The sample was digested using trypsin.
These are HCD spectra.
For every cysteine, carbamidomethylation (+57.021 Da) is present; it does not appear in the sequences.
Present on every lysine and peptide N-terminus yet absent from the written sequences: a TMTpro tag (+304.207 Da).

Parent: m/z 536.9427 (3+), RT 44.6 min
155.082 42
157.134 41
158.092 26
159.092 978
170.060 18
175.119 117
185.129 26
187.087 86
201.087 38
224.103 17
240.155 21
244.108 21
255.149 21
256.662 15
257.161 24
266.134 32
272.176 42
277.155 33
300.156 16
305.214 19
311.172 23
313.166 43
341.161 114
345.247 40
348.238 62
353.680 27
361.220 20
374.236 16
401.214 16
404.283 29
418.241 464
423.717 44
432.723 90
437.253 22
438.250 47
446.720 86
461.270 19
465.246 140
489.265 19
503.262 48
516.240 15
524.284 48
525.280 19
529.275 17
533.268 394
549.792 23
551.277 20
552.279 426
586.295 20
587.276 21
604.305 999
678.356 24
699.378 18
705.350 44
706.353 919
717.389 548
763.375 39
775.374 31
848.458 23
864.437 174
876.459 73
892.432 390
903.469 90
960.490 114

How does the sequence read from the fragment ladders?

Neutral mass 1607.806 Da (precursor m/z 536.9427, 3+).

y series | from C-terminus | start H2O + H+ (19.018):
y1 175.119: +156.101 = R
y3 361.220: +186.101 = possibly S + V (order not shown)
y4 418.241: +57.021 = G
y5 533.268: +115.027 = D
y6 604.305: +71.037 = A
y7 717.389: +113.084 = L/I
y8 903.469: +186.080 = W
y9 960.490: +57.021 = G
Remaining mass between the last y ion and MH+: 648.32 = a gap, left open

b fragments, read from the N-terminus, starting with one proton (1.007):
b1 465.246: +464.239 = C(+57.02) with the terminal +304.21
b2 552.279: +87.033 = S
b4 706.353: +154.074 = possibly G + P (order not shown)
b5 892.432: +186.079 = W

The complement of y 960.490 lies 97.05 from b 552.279: P

Together the steps give CSPGWLADG[gap 186.101]R, with each open stretch written as its mass. Any L could be I.

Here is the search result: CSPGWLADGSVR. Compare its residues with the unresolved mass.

SV accounts for the 186.101 gap (calc. 186.100).
Peptide mass: 1607.805 Da (calculated).

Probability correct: 99%
Ions assigned: 155.082: int(PG), 157.134: int(LA-CO), 158.092: y1-NH3, 159.092: Imm-W, 175.119: y1, 185.129: int(LA), 244.108: int(GW), 257.161: y2-NH3, 300.156: int(LAD), 305.214: cleaved tag, 341.161: int(PGW), 361.220: y3, 401.214: y4-NH3, 418.241: y4, 437.253: a1, 465.246: b1, 516.240: y5-NH3, 524.284: a2, 525.280: int(PGWLA), 529.275: y10(2+), 533.268: y5, 552.279: b2, 586.295: y6-H2O, 587.276: y6-NH3, 604.305: y6, 678.356: a4, 699.378: y7-H2O, 706.353: b4, 717.389: y7, 864.437: a5, 892.432: b5, 903.469: y8, 960.490: y9